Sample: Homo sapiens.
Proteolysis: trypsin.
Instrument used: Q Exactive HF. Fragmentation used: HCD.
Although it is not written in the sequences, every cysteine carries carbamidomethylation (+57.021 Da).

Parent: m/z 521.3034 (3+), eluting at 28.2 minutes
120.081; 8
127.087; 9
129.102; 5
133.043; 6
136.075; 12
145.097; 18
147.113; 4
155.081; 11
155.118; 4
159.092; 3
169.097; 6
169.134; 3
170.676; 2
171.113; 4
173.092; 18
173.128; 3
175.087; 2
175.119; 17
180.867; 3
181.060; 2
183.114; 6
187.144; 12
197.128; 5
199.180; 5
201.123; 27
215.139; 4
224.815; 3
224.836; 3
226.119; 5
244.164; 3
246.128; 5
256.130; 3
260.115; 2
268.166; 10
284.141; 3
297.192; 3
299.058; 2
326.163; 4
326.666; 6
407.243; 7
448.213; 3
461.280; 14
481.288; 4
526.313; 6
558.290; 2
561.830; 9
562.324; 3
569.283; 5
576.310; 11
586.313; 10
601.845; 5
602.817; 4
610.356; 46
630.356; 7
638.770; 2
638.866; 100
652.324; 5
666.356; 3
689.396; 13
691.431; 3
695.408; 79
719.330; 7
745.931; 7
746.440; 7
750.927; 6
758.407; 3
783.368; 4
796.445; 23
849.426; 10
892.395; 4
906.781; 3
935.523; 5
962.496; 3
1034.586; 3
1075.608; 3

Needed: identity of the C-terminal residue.
It is arginine (R).

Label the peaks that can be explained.
mz,ion
638.866,y11^2
695.408,y12^2
610.356,b7
796.445,y6
173.092,b2
145.097,a2
175.119,y1
187.144,int(TL-CO)
155.081,b2-H2O
586.313,y4
268.166,b3-H2O
561.830,y9^2
746.440,y13^2 M+1
745.931,y13^2
169.097,int(PA)
526.313,y8^2
601.845,y10-NH3^2
569.283,y4-NH3
935.523,y7-NH3
197.128,int(TL-H2O)
226.119,int(GPA)
171.113,int(LG)
215.139,int(TL)
159.092,imm. W
284.141,int(PW)
1034.586,y8-NH3

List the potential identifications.
ATLGPAVRPLPWQR
Est. probability: 99%

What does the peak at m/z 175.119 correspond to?
The identity of the m/z 175.119 peak is y1: the last residue (R), charge 1+.

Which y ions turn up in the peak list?
y1, y4, y6, y8, y9, y11, y12 and y13.

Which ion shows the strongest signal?
At m/z 638.866 the ion is y11^2, which denotes the last 11 residues (GPAVRPLPWQR), charge 2+.

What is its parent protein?
Complement factor D (CFD, P00746), residues 124 to 137.